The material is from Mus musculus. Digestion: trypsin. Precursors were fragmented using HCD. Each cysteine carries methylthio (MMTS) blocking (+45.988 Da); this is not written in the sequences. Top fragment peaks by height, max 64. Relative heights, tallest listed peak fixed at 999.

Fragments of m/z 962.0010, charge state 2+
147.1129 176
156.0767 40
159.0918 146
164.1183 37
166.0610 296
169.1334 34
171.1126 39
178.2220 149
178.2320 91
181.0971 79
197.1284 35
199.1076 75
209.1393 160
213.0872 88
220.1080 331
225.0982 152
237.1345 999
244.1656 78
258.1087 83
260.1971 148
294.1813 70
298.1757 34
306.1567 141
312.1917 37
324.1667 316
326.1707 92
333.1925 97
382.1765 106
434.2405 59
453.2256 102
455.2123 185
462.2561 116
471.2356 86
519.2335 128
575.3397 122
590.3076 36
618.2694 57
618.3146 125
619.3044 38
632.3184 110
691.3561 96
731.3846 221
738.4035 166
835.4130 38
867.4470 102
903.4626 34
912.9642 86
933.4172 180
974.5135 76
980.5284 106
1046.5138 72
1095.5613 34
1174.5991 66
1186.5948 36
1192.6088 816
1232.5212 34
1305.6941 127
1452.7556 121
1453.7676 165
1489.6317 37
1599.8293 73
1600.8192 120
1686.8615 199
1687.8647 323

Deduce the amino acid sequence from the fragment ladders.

Charge 2+ and m/z 962.0010 put the neutral mass of the precursor at 1921.987 Da.

y series, C-terminal residue first, counted from water plus a proton (19.018):
y1 147.1129: +128.0951 = K
y2 260.1971: +113.0842 = L/I
y4 462.2561: +202.0590 = a gap that fits A + M, or D + S (order open)
y5 575.3397: +113.0836 = L/I
y6 738.4035: +163.0638 = Y
y7 867.4470: +129.0435 = E
y8 980.5284: +113.0814 = L/I
y9 1095.5613: +115.0329 = D
y10 1192.6088: +97.0475 = P
y11 1305.6941: +113.0853 = L/I
y12 1452.7556: +147.0615 = F
y13 1599.8293: +147.0737 = F
y14 1686.8615: +87.0322 = S
Between the last y ion and the whole peptide (MH+): 236.13 = a gap that fits H + V (order open)

b series | from N-terminus | start H+ (1.007):
b2 237.1345: +236.1272 = a gap that fits H + V (order open)
b3 324.1667: +87.0322 = S
b4 471.2356: +147.0689 = F
b6 731.3846: +260.1490 = a gap that fits F + L/I (order open)

The steps fix (236.1272 Da)SFFLPDLEYL(202.0590 Da)LK, where a mass stands for residues that they leave open. L is written for L/I.

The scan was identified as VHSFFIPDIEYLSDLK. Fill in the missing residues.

- VH: calculated 236.127, observed 236.1272
- SD: calculated 202.059, observed 202.0590
Its calculated mass is 1921.983 Da, and the precursor gives 1921.987.

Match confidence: 0.99
Fragment ions: 237.1345 [b2] | 1192.6088 [y10] | 1687.8647 [y14 isotope] | 324.1667 [b3] | 731.3846 [b6] | 1686.8615 [y14] | 455.2123 [int. PDIE] | 147.1129 [y1] | 738.4035 [y6] | 1453.7676 [y12 isotope] | 209.1393 [a2] | 225.0982 [int. HS] | 260.1971 [y2] | 306.1567 [b3-H2O] | 519.2335 [int. HSFF] | 1305.6941 [y11] | 575.3397 [y5] | 1452.7556 [y12] | 1600.8192 [y13 isotope] | 462.2561 [y4] | 382.1765 [int. SFF] | 980.5284 [y8] | 453.2256 [b4-H2O] | 867.4470 [y7] | 326.1707 [int. IPD] | 213.0872 [int. PD] | 471.2356 [b4] | 1599.8293 [y13] | 1174.5991 [y10-H2O] | 903.4626 [y15-H2O 2+] | 1095.5613 [y9]